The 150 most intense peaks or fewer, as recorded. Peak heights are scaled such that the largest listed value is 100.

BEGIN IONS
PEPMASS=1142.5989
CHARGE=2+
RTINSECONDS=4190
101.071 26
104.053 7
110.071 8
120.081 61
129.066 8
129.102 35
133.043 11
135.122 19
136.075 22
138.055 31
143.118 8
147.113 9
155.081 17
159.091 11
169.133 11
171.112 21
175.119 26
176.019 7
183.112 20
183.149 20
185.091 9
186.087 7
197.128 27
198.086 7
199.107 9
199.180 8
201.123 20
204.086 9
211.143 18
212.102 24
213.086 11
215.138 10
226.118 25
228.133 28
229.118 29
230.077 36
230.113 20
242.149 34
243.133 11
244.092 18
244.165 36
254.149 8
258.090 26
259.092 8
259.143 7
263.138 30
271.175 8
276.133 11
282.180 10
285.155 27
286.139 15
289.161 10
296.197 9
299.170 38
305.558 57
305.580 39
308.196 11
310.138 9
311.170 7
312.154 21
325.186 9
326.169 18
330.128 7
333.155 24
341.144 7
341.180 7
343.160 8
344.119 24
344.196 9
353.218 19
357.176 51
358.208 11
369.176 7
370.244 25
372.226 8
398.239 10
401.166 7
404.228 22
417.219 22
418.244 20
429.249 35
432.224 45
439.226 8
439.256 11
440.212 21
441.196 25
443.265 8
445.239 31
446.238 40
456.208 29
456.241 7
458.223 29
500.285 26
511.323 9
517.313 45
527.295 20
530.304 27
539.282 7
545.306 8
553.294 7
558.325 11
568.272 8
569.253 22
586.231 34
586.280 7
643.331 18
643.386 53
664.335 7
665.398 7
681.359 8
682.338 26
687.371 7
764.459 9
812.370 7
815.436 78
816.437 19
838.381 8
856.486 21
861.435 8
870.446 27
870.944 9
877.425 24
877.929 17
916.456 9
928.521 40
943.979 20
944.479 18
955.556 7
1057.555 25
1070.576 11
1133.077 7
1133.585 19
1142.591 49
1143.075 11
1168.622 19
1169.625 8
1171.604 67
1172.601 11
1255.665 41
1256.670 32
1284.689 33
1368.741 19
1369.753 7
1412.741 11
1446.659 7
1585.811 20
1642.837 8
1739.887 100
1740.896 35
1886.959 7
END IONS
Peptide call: VGIGAFPTEQINEIGDLLQNR, 0.99
Formula: C100H162N28O33 | Error: -1.2 ppm | Matched intensity: 39% | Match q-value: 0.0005 | Protein match: Adenylosuccinate synthetase isozyme 1 (Adss1, P28650) | Protein's organism: Mus musculus | Stretches of unproven order: V1-A5, T8-E9, G15-D16
Peak assignments: 1739.89: y15; 815.44: y7; 1171.60: y10; 120.08: imm(F); 643.39: y5; 357.18: int(INE); 1142.59: precursor^2; 517.31: a6; 928.52: y8; 299.17: int(GIGA); 1740.90: y15 13C; 129.10: a2; 242.15: int(IGA); 1284.69: y11; 456.21: int(PTEQ); 228.13: int(GIG); 530.30: y4; 870.45: y15^2; 101.07: imm(Q); 175.12: y1; 370.24: a5; 1057.56: y9; 417.22: y3; 527.30: b6-H2O; 943.98: y16^2; 1133.59: precursor-H2O^2; 816.44: y7 13C; 944.48: y16^2 13C; 286.14: int(IGD); 1172.60: y10 13C; 276.13: int(GAF); 1412.74: y12; 289.16: y2; 398.24: b5; 870.94: y15^2 13C; 545.31: b6; 861.44: y15-H2O^2; 1642.84: y14; 1886.96: y16

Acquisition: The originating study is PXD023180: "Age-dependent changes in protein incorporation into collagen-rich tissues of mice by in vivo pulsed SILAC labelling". The sample was prepared from Mus musculus. Sample conditions: treatment: pulsed SILAC heavy lysine diet. Peptides were generated by digestion with trypsin. Ion dissociation was performed by HCD.